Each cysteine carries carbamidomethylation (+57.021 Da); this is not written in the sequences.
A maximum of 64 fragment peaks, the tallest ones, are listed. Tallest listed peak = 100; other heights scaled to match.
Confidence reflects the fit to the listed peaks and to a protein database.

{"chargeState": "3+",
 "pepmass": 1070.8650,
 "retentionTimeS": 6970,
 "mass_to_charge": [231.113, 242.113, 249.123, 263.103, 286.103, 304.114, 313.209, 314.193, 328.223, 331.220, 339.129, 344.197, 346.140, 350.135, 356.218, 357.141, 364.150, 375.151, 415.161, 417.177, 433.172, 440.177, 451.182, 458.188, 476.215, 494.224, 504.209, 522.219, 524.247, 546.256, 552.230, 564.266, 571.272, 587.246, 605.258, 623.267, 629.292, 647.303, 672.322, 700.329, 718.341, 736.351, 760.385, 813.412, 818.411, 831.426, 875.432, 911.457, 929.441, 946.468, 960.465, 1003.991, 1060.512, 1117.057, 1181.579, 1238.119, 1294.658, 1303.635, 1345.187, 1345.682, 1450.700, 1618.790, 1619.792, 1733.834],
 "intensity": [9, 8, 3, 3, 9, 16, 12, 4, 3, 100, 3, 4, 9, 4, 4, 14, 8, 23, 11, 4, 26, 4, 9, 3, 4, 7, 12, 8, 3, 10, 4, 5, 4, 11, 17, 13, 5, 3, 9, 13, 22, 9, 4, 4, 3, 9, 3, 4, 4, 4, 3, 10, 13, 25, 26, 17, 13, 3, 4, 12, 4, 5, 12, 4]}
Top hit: ATSDFTLLELNNAANPAFNLFWAGWDRR
Estimated confidence: 0.90
Monoisotopic mass: 3209.5683 Da; Backbone bonds with an ion: 12 of 27; Protein: Protease 1 (P15636); Precursor neutral mass: 3209.573 Da; Specificity: one end was not made by the enzyme
Assigned peaks: 331.220 = y2, 760.385 = y6, 946.468 = y7, 818.411 = y13++, 875.432 = y14++, 1060.512 = y18++, 1117.057 = y19++, 1181.579 = y20++, 1238.119 = y21++, 1294.658 = y22++, 1345.187 = y23++, 375.151 = b4, 522.219 = b5, 623.267 = b6, 736.351 = b7, 313.209 = y2-H2O, 314.193 = y2-NH3, 672.322 = y5-NH3, 929.441 = y7-NH3, 1303.635 = y10-NH3, 1450.700 = y11-NH3, 1618.790 = y13-NH3, 242.113 = b3-H2O, 357.141 = b4-H2O, 504.209 = b5-H2O, 605.258 = b6-H2O, 718.341 = b7-H2O, 831.426 = b8-H2O, 960.465 = b9-H2O, 494.224 = a5, 231.113 = int. FT-H2O, 249.123 = int. FT, 263.103 = int. DF, 286.103 = int. TSD-H2O, 304.114 = int. TSD, 328.223 = int. TLL, 346.140 = int. DFT-H2O, 350.135 = int. SDF, 356.218 = int. LLE, 364.150 = int. DFT, 451.182 = int. TSDF

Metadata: Proteins were subjected to digestion with trypsin. The measurements were made on Q Exactive.